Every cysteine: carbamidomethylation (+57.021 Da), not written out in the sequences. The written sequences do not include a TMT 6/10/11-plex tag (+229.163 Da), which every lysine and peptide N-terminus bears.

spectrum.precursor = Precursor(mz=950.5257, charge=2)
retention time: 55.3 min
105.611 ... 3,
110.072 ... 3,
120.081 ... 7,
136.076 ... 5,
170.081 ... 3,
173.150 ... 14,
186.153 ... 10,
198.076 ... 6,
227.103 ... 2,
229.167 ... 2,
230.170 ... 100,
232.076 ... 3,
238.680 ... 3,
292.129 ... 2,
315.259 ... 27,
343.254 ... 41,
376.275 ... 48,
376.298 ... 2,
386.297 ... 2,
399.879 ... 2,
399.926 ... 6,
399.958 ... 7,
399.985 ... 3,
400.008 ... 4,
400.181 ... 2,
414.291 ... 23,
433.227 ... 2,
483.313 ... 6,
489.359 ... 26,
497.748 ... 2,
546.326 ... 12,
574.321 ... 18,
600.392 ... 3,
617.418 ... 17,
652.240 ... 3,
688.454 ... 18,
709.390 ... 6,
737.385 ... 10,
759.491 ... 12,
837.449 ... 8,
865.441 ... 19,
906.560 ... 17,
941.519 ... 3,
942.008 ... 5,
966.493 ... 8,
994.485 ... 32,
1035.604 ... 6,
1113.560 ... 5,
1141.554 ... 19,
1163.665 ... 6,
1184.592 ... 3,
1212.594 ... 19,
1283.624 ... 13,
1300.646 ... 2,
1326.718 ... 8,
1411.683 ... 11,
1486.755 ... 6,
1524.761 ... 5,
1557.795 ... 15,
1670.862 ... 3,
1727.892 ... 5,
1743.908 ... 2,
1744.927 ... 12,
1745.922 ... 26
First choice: IACYQEFAAQLK
Estimated confidence: 99%
Theoretical neutral mass: 1899.0330 Da
Error: +2.0 ppm
Intensity explained: 81%
Bond coverage: 11 of 11
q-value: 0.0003
Order not shown by the fragments: none
Assigned peaks: intact tag = 230.170; y1 = 376.275; b1 = 343.254; b6 = 994.485; a1 = 315.259; y2 = 489.359; b2 = 414.291; b8 = 1212.594; b5 = 865.441; b7 = 1141.554; b3 = 574.321; y4 = 688.454; y6 = 906.560; y3 = 617.418; y11 = 1557.795; b9 = 1283.624; a3 = 546.326; y5 = 759.491; b10 = 1411.683; b4 = 737.385; y9 = 1326.718; a5 = 837.449; a6 = 966.493; imm F = 120.081; a4 = 709.390; y7 = 1035.604; y8 = 1163.665; y10 = 1486.755; a7 = 1113.560; imm Y = 136.076; precursor-17^2 = 942.008; b11 = 1524.761; y3-17 = 600.392; AC internal = 232.076; precursor-18^2 = 941.519; a8 = 1184.592; a2 = 386.297; YQ internal = 292.129

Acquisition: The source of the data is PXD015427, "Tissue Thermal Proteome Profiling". Sample from Rattus norvegicus. Protein digestion was performed with trypsin. The peptide ions were fragmented by HCD; the mass spectrometer was Q Exactive.